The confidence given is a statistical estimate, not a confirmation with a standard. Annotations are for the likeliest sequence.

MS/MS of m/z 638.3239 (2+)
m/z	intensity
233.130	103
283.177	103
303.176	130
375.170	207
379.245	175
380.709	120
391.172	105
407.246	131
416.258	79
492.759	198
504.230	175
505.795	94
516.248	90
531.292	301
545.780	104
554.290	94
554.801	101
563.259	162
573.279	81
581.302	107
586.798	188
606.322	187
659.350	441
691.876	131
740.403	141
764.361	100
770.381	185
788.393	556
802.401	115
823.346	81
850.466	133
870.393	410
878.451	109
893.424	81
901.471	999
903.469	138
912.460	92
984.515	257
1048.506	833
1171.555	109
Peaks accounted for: 303.176 y_3 +AGR, 416.258 y_4 +I, 531.292 y_5 +D, 659.350 y_6 +Q, 788.393 y_7 +E, 901.471 y_8 +L, 1048.506 y_9 +M[Oxidation], 581.302 y_10 2+ +I, 375.170 b_3 +NIM[Oxidation], 770.381 y_7-H2O, 984.515 y_9-CH4SO, 516.248 y_9-NH3 2+, 606.322 p-CH4SO 2+
First choice: NIM[Oxidation]LEQDIAGR
Reliability: 99%
PTMs: oxidation on M3
Formula: C52H90N16O19S
Calculated monoisotopic mass: 1274.6289 Da
Precursor error: +3.4 ppm
Backbone bonds with an ion: 8 of 10
Source protein: Dystonin (DST, Q03001)
Observed mass: 1274.633 Da
Order not fixed by the main ion series: A9-R11

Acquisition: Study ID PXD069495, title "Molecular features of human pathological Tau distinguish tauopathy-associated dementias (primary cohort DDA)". The analysed material came from Homo sapiens. Experimental condition: material: cerebral cortex; clinical group: chronic traumatic encephalopathy; extract: sarkosyl-insoluble fraction. The peptides come from proteins digested with trypsin. Which instrument? timsTOF Pro.